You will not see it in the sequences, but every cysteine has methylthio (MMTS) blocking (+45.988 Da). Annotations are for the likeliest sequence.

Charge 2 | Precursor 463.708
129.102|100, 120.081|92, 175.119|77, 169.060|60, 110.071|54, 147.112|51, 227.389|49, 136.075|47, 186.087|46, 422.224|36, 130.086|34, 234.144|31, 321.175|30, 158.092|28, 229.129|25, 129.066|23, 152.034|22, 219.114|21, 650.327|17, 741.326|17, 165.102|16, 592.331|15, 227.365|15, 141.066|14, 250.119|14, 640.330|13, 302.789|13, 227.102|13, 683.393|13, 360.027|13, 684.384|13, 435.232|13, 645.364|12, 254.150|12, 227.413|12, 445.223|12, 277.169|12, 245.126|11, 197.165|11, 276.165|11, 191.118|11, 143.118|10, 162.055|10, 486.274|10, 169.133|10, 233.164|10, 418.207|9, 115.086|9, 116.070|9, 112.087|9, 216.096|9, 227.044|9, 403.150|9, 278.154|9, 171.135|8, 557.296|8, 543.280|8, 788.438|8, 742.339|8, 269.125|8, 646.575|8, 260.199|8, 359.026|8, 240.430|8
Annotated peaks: y1 +K 147.11; y2 +S 234.14; y3 +S 321.18; y4 +T 422.22; y6 +GI 592.33; y7 +C 741.33; b2 +GQ 186.09; y1-H2O 129.10; y1-NH3 130.09; b2-NH3 169.06; a2 158.09
Peptide: GQCGITSSK - 99%
Monoisotopic mass: 925.3997 Da; Intensity explained: 34%; Bond coverage: 6 of 8

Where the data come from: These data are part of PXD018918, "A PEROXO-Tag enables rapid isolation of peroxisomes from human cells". The specimen is from Homo sapiens. Sample details: strain: HEK293T; material: whole-cell lysate; extract: none (whole-cell digest); pool: Control-PEROXO and HA-PEROXO cells combined, high pH fractionated. For digestion, trypsin was used. Acquired on Q Exactive HF-X.